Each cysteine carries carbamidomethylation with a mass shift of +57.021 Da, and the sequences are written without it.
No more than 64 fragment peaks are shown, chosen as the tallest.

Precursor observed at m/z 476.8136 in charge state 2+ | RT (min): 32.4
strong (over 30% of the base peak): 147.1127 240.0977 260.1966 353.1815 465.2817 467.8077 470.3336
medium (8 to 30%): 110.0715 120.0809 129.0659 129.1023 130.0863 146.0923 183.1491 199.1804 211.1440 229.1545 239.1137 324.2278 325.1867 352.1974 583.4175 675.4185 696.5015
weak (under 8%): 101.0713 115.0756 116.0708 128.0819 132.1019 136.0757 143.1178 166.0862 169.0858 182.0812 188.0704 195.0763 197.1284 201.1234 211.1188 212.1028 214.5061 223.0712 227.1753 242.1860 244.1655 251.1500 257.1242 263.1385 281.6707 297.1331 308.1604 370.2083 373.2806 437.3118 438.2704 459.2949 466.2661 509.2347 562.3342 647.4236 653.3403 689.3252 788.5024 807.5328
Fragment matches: {"a1": 101.0713, "y1-H2O": 129.1023, "y1-NH3": 130.0863, "y1": 147.1127, "internal-IP-CO": 183.1491, "internal-II-CO": 199.1804, "internal-IP": 211.1440, "internal-II": 227.1753, "b2-H2O": 239.1137, "b2-NH3": 240.0977, "y2-H2O": 242.1860, "b2": 257.1242, "y2": 260.1966, "internal-IIP": 324.2278, "b3-H2O": 352.1974, "b3-NH3": 353.1815, "b3": 370.2083, "y3": 373.2806, "internal-IIPI": 437.3118, "b4-H2O": 465.2817, "b4-NH3": 466.2661, "parent-H2O(2+)": 467.8077, "y4": 470.3336, "b5-H2O": 562.3342, "y5": 583.4175, "b6-H2O": 675.4185, "y6": 696.5015, "b7-H2O": 788.5024, "y7-NH3": 807.5328}
Possible sequences:
- QQIIPILK 99%
PTMs: none
Molecular formula: C45H81N11O11
Theoretical neutral mass: 951.6117 Da
Precursor error: +1.0 ppm
Matched intensity: 73%

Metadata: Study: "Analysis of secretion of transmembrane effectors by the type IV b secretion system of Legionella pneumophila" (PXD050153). Material from Legionella pneumophila was analysed. enzyme=trypsin. How were the spectra acquired? On Q Exactive, using HCD.